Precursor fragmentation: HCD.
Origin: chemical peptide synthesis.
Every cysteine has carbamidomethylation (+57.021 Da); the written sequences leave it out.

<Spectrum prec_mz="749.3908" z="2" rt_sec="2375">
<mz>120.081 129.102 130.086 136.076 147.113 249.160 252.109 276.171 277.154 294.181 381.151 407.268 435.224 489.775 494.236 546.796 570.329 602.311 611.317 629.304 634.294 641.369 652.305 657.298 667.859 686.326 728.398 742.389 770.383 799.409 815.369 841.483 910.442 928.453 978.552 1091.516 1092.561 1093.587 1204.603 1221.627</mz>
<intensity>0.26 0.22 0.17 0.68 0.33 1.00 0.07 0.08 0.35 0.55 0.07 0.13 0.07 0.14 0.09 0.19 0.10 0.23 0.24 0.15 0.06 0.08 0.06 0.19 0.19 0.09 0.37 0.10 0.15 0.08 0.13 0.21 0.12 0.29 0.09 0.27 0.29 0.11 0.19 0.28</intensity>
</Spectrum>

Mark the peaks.
147.113 (y1) | 294.181 (y2) | 407.268 (y3) | 570.329 (y4) | 641.369 (y5) | 728.398 (y6) | 841.483 (y7) | 489.775 (y8²⁺) | 546.796 (y10²⁺) | 1221.627 (y11) | 611.317 (y11²⁺) | 667.859 (y12²⁺) | 277.154 (b2) | 657.298 (b6) | 770.383 (b7) | 928.453 (b9) | 1091.516 (b10) | 1204.603 (b11) | 129.102 (y1-H2O) | 130.086 (y1-NH3) | 276.171 (y2-H2O) | 602.311 (y11-H2O²⁺) | 910.442 (b9-H2O) | 249.160 (a2) | 629.304 (a6) | 742.389 (a7) | 252.109 (int GGH) | 381.151 (int EGGH) | 435.224 (int ISAY) | 120.081 (Imm-F) | 136.076 (Imm-Y)

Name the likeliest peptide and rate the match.
YLEGGHISAYLFK
Estimated probability: 99%

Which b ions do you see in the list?
b2, b6, b7, b9, b10 and b11.